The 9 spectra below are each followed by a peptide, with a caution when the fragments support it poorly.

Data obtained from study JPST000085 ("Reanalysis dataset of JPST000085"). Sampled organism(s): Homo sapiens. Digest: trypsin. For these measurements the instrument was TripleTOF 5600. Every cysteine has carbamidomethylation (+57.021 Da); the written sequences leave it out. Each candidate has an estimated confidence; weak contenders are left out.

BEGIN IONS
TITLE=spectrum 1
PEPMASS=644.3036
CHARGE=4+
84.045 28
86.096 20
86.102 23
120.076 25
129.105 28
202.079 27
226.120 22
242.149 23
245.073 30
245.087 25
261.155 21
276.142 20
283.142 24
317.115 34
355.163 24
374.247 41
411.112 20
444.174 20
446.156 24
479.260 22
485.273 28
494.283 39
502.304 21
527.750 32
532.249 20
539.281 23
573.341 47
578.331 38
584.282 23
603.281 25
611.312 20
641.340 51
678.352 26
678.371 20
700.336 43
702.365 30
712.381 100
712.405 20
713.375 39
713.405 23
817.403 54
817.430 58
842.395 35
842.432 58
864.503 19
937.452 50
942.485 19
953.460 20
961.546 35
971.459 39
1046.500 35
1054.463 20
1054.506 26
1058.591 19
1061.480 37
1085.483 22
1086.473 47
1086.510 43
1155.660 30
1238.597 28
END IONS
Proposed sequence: VNDNKEPEQIAFQDEDEAQLNK
Est. probability: 90%
Labelled peaks: 261.155 is y2 | 502.304 is y4 | 573.341 is y5 | 702.365 is y6 | 817.403 is y7 | 1061.480 is y9 | 700.336 is b6 | 1054.463 is b9 | 527.750 is b9++ | 584.282 is b10++ | 1238.597 is b11 | 485.273 is y4-NH3 | 355.163 is int PEQ | 444.174 is int DEAQ | 539.281 is int PEQIA | 84.045 is imm. E-H2O | 86.096 is imm. L/I

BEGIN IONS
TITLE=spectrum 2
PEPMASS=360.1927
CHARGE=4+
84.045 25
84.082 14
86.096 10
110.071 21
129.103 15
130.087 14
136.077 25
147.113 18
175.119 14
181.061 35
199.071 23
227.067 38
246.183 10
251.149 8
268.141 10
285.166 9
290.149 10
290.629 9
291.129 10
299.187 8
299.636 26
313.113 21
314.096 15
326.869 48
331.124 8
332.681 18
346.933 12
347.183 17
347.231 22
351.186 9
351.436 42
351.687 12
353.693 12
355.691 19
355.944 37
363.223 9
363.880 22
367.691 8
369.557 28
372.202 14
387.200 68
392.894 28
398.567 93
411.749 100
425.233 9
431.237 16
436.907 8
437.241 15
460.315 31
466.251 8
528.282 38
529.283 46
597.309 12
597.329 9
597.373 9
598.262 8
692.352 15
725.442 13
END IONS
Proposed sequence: EDSQRPGAHLTVK
Est. probability: 99%
Labelled peaks: 147.113 is y1 | 246.183 is y2 | 347.231 is y3 | 460.315 is y4 | 597.373 is y5 | 299.187 is y5++ | 725.442 is y7 | 363.223 is y7++ | 411.749 is y8++ | 326.869 is y9+++ | 369.557 is y10+++ | 398.567 is y11+++ | 436.907 is y12+++ | 129.103 is y1-H2O | 130.087 is y1-NH3 | 227.067 is b2-H2O | 314.096 is b3-H2O | 598.262 is b5-H2O | 299.636 is b5-H2O++ | 355.691 is prec-H2O++++ | 355.944 is prec-NH3++++ | 313.113 is int DSQ-H2O | 331.124 is int DSQ | 372.202 is int SQR | 84.045 is imm. E-H2O | 84.082 is imm. K-NH3 | 86.096 is imm. L/I | 110.071 is imm. H

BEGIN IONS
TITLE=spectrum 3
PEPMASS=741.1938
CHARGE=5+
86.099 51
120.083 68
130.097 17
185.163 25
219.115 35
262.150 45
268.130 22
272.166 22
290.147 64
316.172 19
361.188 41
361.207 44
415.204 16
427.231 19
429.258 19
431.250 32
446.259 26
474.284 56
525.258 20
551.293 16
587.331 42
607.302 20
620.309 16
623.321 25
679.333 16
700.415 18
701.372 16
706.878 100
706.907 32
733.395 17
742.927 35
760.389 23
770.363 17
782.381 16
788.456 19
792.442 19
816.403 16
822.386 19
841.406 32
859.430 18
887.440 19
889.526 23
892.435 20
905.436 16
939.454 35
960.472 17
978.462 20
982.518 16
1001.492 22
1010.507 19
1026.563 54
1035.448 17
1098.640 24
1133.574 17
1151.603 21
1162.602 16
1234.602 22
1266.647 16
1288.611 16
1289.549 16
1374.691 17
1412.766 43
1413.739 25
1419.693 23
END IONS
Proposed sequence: AAFALGGLGSGFASNREELSALVAPAFAHTSQVLVDK
Est. probability: 60%
Labelled peaks: 361.207 is y3 | 474.284 is y4 | 788.456 is y7 | 1026.563 is y9 | 1412.766 is y13 | 706.878 is y13++ | 290.147 is b3 | 361.188 is b4 | 733.395 is y14-H2O++ | 859.430 is b18-H2O++ | 262.150 is a3 | 86.099 is imm. L/I | 120.083 is imm. F

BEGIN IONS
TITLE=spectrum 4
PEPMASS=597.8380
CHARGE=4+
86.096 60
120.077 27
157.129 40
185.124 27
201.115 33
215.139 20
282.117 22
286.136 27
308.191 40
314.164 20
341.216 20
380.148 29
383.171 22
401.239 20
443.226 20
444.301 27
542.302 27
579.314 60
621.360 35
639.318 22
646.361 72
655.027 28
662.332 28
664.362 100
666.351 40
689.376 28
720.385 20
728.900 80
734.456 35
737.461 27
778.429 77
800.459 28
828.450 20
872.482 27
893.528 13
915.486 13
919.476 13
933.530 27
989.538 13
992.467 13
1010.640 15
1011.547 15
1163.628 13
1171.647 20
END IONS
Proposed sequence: ALELPPLVVEGIELDQLDLRR
Est. probability: 90%
Labelled peaks: 444.301 is y3 | 800.459 is y6 | 915.486 is y7 | 579.314 is y9++ | 664.362 is y11++ | 728.900 is y12++ | 778.429 is y13++ | 314.164 is b3 | 621.360 is b6 | 734.456 is b7 | 542.302 is y4-NH3 | 1011.547 is y8-NH3 | 720.385 is y12-NH3++ | 286.136 is int VEG | 86.096 is imm. L/I

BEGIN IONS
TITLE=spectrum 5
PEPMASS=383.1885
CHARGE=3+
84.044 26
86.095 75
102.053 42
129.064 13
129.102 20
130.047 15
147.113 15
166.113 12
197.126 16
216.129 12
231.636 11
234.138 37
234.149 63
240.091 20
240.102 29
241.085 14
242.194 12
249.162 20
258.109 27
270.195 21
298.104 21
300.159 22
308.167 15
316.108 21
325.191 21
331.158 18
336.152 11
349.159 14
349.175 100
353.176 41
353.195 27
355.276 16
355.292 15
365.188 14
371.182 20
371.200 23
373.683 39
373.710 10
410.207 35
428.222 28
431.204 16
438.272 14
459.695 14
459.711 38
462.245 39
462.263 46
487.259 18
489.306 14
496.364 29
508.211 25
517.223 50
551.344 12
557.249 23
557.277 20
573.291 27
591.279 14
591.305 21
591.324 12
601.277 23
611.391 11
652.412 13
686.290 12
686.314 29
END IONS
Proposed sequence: EQLGEEIDSK
Est. probability: 99%
Labelled peaks: 147.113 is y1 | 234.149 is y2 | 349.175 is y3 | 462.263 is y4 | 231.636 is y4++ | 591.305 is y5 | 258.109 is b2 | 371.200 is b3 | 428.222 is b4 | 557.249 is b5 | 686.290 is b6 | 331.158 is y3-H2O | 573.291 is y5-H2O | 240.102 is b2-H2O | 241.085 is b2-NH3 | 353.176 is b3-H2O | 410.207 is b4-H2O | 300.159 is int LGE | 84.044 is imm. E-H2O | 86.095 is imm. L/I

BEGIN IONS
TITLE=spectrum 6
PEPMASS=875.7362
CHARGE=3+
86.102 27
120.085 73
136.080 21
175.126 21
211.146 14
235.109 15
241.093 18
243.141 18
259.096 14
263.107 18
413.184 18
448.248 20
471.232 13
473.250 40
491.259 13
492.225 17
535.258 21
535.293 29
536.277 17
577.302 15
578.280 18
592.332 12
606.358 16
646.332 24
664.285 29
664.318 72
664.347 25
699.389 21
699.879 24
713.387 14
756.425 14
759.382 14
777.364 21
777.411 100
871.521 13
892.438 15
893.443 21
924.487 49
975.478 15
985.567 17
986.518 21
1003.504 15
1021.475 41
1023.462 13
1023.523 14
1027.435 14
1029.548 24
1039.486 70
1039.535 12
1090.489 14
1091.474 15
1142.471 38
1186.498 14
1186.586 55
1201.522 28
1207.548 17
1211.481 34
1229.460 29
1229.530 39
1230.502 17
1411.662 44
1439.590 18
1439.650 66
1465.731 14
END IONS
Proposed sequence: [Gln->pyro-Glu]-QLEEEDGSRDSPLFDFIESCLR
Est. probability: 90%
Labelled peaks: 535.258 is y4 | 664.318 is y5 | 777.411 is y6 | 1039.486 is y8 | 1186.586 is y9 | 1027.435 is b9 | 1142.471 is b10 | 1439.650 is b13 | 759.382 is y6-H2O | 1021.475 is y8-H2O | 1465.731 is y12-H2O | 1211.481 is b11-H2O

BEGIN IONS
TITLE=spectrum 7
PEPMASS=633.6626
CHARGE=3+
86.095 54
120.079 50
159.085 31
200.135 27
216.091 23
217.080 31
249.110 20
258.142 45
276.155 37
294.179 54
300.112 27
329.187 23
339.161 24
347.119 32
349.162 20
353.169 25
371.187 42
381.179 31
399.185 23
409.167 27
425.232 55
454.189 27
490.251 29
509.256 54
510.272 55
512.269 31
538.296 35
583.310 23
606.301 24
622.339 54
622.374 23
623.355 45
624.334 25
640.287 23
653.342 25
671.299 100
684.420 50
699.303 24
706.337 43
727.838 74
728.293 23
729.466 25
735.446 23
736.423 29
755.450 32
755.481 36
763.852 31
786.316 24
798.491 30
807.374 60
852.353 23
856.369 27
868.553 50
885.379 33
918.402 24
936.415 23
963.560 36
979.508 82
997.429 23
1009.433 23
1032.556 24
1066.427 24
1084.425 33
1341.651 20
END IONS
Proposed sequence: KLFIGGLSFETTDDSLR
Est. probability: 85%
Labelled peaks: 490.251 is y4 | 706.337 is y6 | 807.374 is y7 | 936.415 is y8 | 729.466 is b7 | 963.560 is b9 | 918.402 is y8-H2O | 798.491 is b8-H2O | 538.296 is b10-NH3++ | 86.095 is imm. L/I | 120.079 is imm. F

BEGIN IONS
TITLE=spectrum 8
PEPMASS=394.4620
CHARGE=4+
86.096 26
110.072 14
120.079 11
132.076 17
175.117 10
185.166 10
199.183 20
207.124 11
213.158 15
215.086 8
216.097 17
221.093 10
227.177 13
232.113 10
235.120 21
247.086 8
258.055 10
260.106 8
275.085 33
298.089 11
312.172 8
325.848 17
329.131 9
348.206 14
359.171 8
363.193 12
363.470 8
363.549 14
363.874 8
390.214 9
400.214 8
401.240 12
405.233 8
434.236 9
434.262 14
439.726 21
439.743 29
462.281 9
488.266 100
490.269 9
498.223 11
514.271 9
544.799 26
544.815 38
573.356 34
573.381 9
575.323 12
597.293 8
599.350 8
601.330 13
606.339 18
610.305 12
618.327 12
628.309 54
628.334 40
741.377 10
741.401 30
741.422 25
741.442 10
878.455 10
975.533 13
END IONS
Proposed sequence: NCVILPHIGSATHR
Est. probability: 95%
Labelled peaks: 175.117 is y1 | 312.172 is y2 | 628.309 is y6 | 741.401 is y7 | 878.455 is y8 | 439.726 is y8++ | 488.266 is y9++ | 325.848 is y9+++ | 544.799 is y10++ | 434.262 is y12+++ | 275.085 is b2 | 610.305 is y6-H2O | 258.055 is b2-NH3 | 247.086 is a2 | 216.097 is int GSA | 86.096 is imm. L/I | 110.072 is imm. H

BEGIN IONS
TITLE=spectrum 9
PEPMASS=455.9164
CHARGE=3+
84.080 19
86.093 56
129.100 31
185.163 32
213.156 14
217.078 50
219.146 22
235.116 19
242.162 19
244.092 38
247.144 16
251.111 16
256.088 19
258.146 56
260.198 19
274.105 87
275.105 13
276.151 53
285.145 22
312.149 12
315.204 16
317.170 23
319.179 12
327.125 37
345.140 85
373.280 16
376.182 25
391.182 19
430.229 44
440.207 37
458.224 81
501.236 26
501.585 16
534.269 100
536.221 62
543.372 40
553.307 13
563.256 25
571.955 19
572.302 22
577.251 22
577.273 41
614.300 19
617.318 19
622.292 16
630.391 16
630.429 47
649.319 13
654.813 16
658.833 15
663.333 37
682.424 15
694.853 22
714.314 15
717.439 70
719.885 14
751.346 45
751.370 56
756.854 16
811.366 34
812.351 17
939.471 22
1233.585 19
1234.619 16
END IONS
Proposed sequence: VFECISSGIILK
Est. probability: 90%
Labelled peaks: 260.198 is y2 | 373.280 is y3 | 630.429 is y6 | 717.439 is y7 | 247.144 is b2 | 376.182 is b3 | 536.221 is b4 | 219.146 is a2 | 84.080 is imm. K-NH3